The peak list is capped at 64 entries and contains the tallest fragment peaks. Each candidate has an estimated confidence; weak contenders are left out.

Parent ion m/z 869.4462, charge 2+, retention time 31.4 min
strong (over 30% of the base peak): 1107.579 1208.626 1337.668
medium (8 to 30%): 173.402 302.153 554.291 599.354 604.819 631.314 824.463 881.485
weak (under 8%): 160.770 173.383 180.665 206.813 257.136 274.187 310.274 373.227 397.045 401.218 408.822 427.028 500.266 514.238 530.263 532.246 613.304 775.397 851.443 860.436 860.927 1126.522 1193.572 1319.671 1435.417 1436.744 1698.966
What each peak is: y10 1107.58; y11 1208.63; y12 1337.67; b3 302.15; y7 824.46; y8 881.49; y11^2 604.82; y10^2 554.29; y5 599.35; b6 631.31; parent-H2O^2 860.44; y13 1436.74; b4 401.22; b5 530.26; parent-NH3^2 860.93; b6-H2O 613.30; y12-H2O 1319.67; a4 373.23; y2 274.19
Proposed sequence: AVMVETPEGPQPVEVR
Reliability: 99%
Runners-up: none
Mods: none; Chemical formula: C75H124N20O25S; Explained intensity: 75%; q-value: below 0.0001; Protein match: Uncharacterized protein (FEAC_01460, A0A0D8FYK0); Protein's organism: Ferrimicrobium acidiphilum; Cleavage: one end was not made by the enzyme

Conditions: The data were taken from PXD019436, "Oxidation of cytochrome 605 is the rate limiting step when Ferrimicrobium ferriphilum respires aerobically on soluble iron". Sample species: Ferrimicrobium acidiphilum DSM 19497. Digest: trypsin. Tandem mass spectra were obtained on Orbitrap Fusion by means of HCD fragmentation.